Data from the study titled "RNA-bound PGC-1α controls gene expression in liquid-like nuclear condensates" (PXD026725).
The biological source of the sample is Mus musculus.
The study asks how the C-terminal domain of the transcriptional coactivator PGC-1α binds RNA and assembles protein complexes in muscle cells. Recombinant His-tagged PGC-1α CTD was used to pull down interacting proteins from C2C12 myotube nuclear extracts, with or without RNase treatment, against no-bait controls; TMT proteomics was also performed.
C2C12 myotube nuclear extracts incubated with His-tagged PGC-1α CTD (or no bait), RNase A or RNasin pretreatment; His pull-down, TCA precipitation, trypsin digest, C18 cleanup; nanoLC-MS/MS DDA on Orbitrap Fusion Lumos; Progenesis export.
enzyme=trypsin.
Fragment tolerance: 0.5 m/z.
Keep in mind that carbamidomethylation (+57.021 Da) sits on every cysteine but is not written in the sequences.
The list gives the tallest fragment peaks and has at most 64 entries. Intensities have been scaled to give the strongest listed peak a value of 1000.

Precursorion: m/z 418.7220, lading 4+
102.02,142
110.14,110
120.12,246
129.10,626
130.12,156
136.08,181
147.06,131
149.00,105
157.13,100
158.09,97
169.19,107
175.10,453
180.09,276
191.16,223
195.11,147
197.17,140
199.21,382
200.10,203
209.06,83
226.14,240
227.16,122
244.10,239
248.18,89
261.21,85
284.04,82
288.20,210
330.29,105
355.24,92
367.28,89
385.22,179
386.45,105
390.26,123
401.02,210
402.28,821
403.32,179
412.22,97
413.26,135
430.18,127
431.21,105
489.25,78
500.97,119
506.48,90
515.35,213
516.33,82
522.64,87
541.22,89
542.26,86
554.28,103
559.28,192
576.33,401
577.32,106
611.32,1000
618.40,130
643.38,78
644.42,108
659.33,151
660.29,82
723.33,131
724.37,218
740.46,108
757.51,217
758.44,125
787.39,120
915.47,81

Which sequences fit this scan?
{"KDGEEIDKNQINIR": "99%"}

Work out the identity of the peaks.
y1-18 at 157.13, y1 at 175.10, b2-18 at 226.14, b2 at 244.10, y2 at 288.20, y3-17 or b7-18^2+ at 385.22, y3 at 402.28, y3 13C at 403.32, b4-18 at 412.22, b4 at 430.18, y8^2+ at 500.97, y4 at 515.35, y4 13C at 516.33, b5-18 at 541.22, b5 at 559.28, y5 at 643.38, y6-17 or b13-18^2+ at 740.46, y6 at 757.51, y6 13C at 758.44, b7 at 787.39, b8 at 915.47

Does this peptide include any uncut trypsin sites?
Missed after K1 and K8; count 2.

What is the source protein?
Myosin-binding protein C, slow-type (Mybpc1, A0A571BEN1), residues 844 to 857.

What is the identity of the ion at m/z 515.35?
m/z: 515.35 | Ion: y4 | Description: the last 4 residues (INIR), charge 1+